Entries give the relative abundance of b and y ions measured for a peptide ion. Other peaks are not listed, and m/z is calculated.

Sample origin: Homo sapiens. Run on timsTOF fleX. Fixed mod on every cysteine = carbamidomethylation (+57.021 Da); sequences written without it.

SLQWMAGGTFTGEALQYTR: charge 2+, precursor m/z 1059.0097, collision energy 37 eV
329.182 <0.89> = b3,
439.230 <0.80> = y3,
515.261 <0.51> = b4,
567.289 <1.00> = y4,
646.302 <0.91> = b5,
680.373 <0.53> = y5,
717.339 <0.60> = b6,
751.410 <0.38> = y6,
774.360 <0.63> = b7,
831.382 <0.66> = b8,
932.429 <0.40> = b9,
937.474 <0.59> = y8,
1038.521 <0.09> = y9,
1180.546 <0.95> = b11,
1185.590 <0.33> = y10,
1237.567 <0.64> = b12,
1286.638 <0.09> = y11,
1343.659 <0.43> = y12,
1366.610 <0.40> = b13,
1400.680 <0.38> = y13,
1471.718 <0.70> = y14

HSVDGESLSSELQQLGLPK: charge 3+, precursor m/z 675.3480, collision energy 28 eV
357.250 <0.52> = y3,
414.271 <0.61> = y4,
513.303 <0.75> = y9(2+),
527.355 <0.20> = y5,
655.414 <0.44> = y6,
712.290 <0.21> = b7,
749.344 <0.52> = b14(2+),
783.472 <0.43> = y7,
805.886 <0.87> = b15(2+),
834.397 <0.84> = b16(2+),
896.556 <0.76> = y8,
912.406 <1.00> = b9,
1025.599 <0.69> = y9,
1112.631 <0.33> = y10,
1128.480 <0.45> = b11,
1199.663 <0.39> = y11,
1241.564 <0.23> = b12

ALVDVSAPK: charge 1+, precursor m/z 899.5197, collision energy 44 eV
284.197 <0.45> = b3,
399.224 <0.57> = b4,
501.303 <1.00> = y5,
585.324 <0.53> = b6,
656.361 <0.22> = b7,
715.398 <0.39> = y7

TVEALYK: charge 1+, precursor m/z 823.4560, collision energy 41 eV
310.176 <0.91> = y2,
330.166 <0.51> = b3,
401.203 <0.96> = b4,
423.260 <0.36> = y3,
494.297 <0.21> = y4,
514.287 <0.32> = b5,
623.340 <0.33> = y5,
677.350 <1.00> = b6

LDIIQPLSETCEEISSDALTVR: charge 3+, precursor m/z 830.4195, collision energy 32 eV
274.187 <0.45> = y2,
342.202 <0.42> = b3,
375.235 <0.48> = y3,
424.727 <0.48> = y8(2+),
455.286 <0.42> = b4,
481.269 <0.38> = y9(2+),
488.319 <0.39> = y4,
559.356 <0.53> = y5,
583.345 <1.00> = b5,
674.383 <0.33> = y6,
761.415 <0.15> = y7,
793.482 <0.25> = b7,
805.372 <0.11> = y14(2+),
848.447 <0.40> = y8,
848.888 <0.34> = y15(2+),
880.514 <0.31> = b8,
953.957 <0.40> = y17(2+),
961.531 <0.16> = y9,
1009.556 <0.20> = b9,
1017.986 <0.49> = y18(2+),
1090.574 <0.34> = y10,
1110.604 <0.28> = b10,
1219.616 <0.22> = y11,
1399.677 <0.05> = b12,
1528.720 <0.23> = b13

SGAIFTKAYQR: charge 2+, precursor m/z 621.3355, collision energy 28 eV
466.241 <0.31> = y3,
537.278 <1.00> = y4,
705.393 <0.22> = b7,
766.421 <0.11> = y6,
776.430 <0.28> = b8,
1067.552 <0.19> = b10

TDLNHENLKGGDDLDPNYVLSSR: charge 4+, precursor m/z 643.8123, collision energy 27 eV
349.183 <0.55> = y3,
462.267 <0.71> = y4,
468.251 <0.72> = y8(2+),
525.764 <0.88> = y9(2+),
561.336 <0.61> = y5,
581.268 <0.34> = b5,
639.820 <0.46> = y11(2+),
647.805 <0.44> = b12(2+),
705.318 <0.56> = b13(2+),
724.399 <0.92> = y6,
725.844 <0.46> = y13(2+),
761.860 <0.15> = b14(2+),
819.374 <1.00> = b15(2+),
824.353 <0.24> = b7,
838.442 <0.57> = y7,
867.900 <0.29> = b16(2+),
924.922 <0.26> = b17(2+),
935.495 <0.06> = y8,
937.437 <0.13> = b8,
1006.453 <0.41> = b18(2+),
1050.521 <0.19> = y9,
1055.987 <0.10> = b19(2+),
1065.532 <0.08> = b9